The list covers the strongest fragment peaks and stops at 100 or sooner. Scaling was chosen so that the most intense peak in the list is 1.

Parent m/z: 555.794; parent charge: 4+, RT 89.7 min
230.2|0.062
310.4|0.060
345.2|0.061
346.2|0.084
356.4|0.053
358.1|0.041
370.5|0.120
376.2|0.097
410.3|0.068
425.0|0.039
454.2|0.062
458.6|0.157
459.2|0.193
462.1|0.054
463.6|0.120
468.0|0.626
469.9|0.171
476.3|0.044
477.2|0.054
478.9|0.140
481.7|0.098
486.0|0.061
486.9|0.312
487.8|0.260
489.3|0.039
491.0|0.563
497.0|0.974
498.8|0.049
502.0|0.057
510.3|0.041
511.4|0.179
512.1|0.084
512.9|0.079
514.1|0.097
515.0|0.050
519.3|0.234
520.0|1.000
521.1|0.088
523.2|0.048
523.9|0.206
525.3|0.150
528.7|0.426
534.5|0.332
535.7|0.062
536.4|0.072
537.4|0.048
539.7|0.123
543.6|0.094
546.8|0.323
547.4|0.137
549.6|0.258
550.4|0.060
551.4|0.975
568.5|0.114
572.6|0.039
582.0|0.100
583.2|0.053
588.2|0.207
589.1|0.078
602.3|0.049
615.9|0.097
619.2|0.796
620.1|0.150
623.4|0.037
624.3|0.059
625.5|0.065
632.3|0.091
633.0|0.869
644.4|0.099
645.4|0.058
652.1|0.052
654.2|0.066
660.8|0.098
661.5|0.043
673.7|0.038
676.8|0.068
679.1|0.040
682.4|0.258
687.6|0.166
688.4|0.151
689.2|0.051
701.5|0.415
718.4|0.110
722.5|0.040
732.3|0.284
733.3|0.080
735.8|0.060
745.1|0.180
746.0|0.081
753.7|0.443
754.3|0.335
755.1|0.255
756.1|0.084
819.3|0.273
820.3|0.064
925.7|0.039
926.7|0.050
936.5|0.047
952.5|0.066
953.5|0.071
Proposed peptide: (tmt)-QK(tmt)QEYEHSIC(cam)INGR
Confidence: 99%
Also possible: n/a
Modifications: a TMT 6/10/11-plex tag on the N-terminus, a TMT 6/10/11-plex tag on K2 and carbamidomethylation on C10
Elemental formula: C89[13C]8H156N26[15N]2O29S
Calculated mass: 2219.1523 Da
Bonds covered: 9 of 13
Source protein: Complement factor H (Cfh, Q91YB6)
Residues: 782-795
Precursor neutral mass: 2219.147 Da
Peak annotations:
  346.2 y3
  410.3 y7++
  459.2 y4
  468.0 b7+++
  478.9 y8++
  486.9 b4++
  543.6 y9++
  551.4 p-H2O++++
  568.5 b5++
  588.2 b10+++
  619.2 y5
  620.1 y5 isotope
  633.0 b6++
  701.5 b7++
  732.3 y6
  733.3 y6 isotope
  745.1 b8++
  753.7 y12++
  819.3 y7
  820.3 y7 isotope

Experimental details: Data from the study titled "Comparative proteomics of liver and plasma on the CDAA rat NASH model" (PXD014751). The sample originates from Rattus norvegicus. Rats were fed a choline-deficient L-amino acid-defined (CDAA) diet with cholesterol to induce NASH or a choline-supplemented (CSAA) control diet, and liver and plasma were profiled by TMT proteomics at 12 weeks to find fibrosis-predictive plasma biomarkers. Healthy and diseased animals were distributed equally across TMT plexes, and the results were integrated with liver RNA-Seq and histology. Conditions of this sample: strain: Han Wistar (RjHan:WI); time: 12 weeks on diet; diet: CDAA and CSAA animals mixed in one TMT plex. For digestion, trypsin was used. Precursors were fragmented using CID; instrument: Orbitrap Fusion Lumos. The fragment scans are low resolution (about ±0.5 m/z).